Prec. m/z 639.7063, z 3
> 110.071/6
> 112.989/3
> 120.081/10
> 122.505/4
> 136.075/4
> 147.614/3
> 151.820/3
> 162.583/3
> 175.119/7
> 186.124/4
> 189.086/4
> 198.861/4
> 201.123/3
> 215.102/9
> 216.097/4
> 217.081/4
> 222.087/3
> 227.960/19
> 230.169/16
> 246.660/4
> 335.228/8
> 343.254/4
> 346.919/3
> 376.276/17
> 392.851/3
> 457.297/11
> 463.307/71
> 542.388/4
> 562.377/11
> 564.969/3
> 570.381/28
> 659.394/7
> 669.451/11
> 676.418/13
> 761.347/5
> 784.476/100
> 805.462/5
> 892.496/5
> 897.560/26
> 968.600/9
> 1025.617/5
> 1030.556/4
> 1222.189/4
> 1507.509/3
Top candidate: [TMT6plex]-LNLVDLAGSENVSK[TMT6plex]
Probability: 99%
Other candidates: none
Mods: a TMT 6/10/11-plex tag on the N-terminus and a TMT 6/10/11-plex tag on K14; Precursor error: -0.7 ppm; Share of listed intensity explained: 76%; Bonds covered: 13 of 13; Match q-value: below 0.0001; Observed mass: 1916.097 Da; Residues the ladder does not order: none
Peak annotations: 189.086 internal SE-CO | 215.102 internal VD | 216.097 internal AGS | 217.081 internal SE | 230.169 intact tag | 343.254 b1+ | 376.276 y1+ | 457.297 b2+ | 463.307 y2+ | 542.388 a3+ | 562.377 y3+ | 570.381 b3+ | 659.394 y4-NH3+ | 669.451 b4+ | 676.418 y4+ | 784.476 b5+ | 805.462 y5+ | 892.496 y6+ | 897.560 b6+ | 968.600 b7+ | 1025.617 b8+

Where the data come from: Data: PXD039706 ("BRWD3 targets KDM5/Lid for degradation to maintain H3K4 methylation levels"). The sample comes from Drosophila melanogaster. Sample conditions: material: embryos; time: 18-24 h after egg laying; extract: anti-HA immunoprecipitation; mixed conditions: BRWD3-HA IP and Oregon-R control IP, 3 replicates each. The peptides result from digestion with trypsin. Run on Orbitrap Fusion, fragmented with HCD.